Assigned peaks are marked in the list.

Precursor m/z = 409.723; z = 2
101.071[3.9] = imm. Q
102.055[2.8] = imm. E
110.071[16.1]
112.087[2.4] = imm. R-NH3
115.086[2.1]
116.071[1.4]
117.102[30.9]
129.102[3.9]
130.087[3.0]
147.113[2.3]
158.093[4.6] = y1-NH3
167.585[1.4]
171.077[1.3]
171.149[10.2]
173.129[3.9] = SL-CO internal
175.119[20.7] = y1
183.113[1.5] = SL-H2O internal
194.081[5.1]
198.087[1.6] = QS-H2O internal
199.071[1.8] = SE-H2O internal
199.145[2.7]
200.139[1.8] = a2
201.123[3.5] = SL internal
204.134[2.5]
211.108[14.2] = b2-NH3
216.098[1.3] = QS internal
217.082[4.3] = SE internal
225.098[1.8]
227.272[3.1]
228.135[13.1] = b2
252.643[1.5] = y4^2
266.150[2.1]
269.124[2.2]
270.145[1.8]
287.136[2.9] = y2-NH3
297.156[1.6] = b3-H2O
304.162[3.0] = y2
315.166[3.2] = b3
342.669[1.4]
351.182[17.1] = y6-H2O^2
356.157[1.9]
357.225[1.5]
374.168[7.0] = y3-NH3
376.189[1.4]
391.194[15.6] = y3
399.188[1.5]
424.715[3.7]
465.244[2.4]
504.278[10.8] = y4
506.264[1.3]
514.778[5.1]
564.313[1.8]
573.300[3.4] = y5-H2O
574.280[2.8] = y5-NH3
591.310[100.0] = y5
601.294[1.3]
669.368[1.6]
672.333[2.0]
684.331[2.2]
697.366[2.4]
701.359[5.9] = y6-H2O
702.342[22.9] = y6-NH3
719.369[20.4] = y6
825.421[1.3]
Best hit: VQSLSER
How sure: near certain, 99%
Competing matches: none
Modified residues: none; Chemical formula: C33H59N11O13; Monoisotopic mass: 817.4294 Da; Explained intensity: 70%; Cleavage: one end was not made by the enzyme

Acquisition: Proteins were cut into peptides with trypsin. Fragmentation method: HCD.